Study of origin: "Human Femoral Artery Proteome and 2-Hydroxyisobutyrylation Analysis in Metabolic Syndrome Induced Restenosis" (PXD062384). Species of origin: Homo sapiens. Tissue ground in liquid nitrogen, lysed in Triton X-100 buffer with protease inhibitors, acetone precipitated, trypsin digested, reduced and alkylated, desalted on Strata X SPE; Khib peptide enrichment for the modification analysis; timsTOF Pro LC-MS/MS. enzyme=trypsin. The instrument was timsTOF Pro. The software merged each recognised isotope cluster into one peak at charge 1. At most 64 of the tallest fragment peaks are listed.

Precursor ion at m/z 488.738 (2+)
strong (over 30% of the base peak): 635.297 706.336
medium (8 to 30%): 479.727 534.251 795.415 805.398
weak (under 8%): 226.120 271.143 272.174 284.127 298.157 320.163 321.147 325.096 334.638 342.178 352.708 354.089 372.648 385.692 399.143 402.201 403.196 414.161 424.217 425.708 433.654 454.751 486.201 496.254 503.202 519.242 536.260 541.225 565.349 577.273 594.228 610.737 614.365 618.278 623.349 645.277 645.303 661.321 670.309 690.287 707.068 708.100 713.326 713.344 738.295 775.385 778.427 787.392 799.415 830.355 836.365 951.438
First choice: GNVATNTDGK (prob. 99%)
Modifications: none | Elemental formula: C38H65N13O17 | Intensity explained: 54% | Backbone bonds with an ion: 5 of 9 | Protein match: Fibrinogen beta chain (FGB, P02675) | Species: Homo sapiens | Cleavage: one end was not made by the enzyme
Fragment assignments: 534.25 y_5+ | 635.30 y_6+ | 706.34 y_7+ | 805.40 y_8+ | 271.14 b_3+ | 342.18 b_4+ | 830.36 b_9+ | 402.20 y_4-H2O+ | 618.28 y_6-NH3+ | 787.39 y_8-H2O+ | 479.73 parent-H2O++